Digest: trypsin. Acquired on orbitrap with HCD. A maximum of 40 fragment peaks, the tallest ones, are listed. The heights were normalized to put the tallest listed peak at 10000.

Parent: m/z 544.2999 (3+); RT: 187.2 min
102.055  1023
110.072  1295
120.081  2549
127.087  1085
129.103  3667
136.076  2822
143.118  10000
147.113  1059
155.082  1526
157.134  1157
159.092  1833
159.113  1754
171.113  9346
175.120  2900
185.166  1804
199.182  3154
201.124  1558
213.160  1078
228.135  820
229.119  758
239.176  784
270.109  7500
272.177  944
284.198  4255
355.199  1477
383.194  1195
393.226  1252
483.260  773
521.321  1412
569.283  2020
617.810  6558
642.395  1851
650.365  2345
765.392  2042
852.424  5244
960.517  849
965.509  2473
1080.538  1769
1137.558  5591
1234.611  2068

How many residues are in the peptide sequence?
It contains 15 residues.

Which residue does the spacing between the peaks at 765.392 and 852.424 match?
The spacing of 87.032 matches serine (S), whose residue mass is 87.032.

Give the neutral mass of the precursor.
1629.878 Da, from (m/z − 1.00728) × 3.

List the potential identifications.
AVLLPGDLSDEKFAR
Match confidence: 99%

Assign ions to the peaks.
102.055: imm(E); 120.081: imm(F); 127.087: internal-PG-CO; 143.118: a2; 155.082: internal-PG; 171.113: b2; 175.120: y1; 185.166: internal-VL-CO; 201.124: internal-LS; 213.160: internal-VL; 229.119: internal-DL; 270.109: internal-PGD; 284.198: b3; 383.194: internal-LPGD; 393.226: y3; 483.260: y8²⁺; 521.321: y4; 569.283: y10²⁺; 617.810: y11²⁺; 650.365: y5; 765.392: y6; 852.424: y7; 965.509: y8; 1080.538: y9; 1137.558: y10; 1234.611: y11

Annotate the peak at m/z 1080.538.
m/z 1080.538 corresponds to y9, i.e. the last 9 residues (DLSDEKFAR), charge 1+.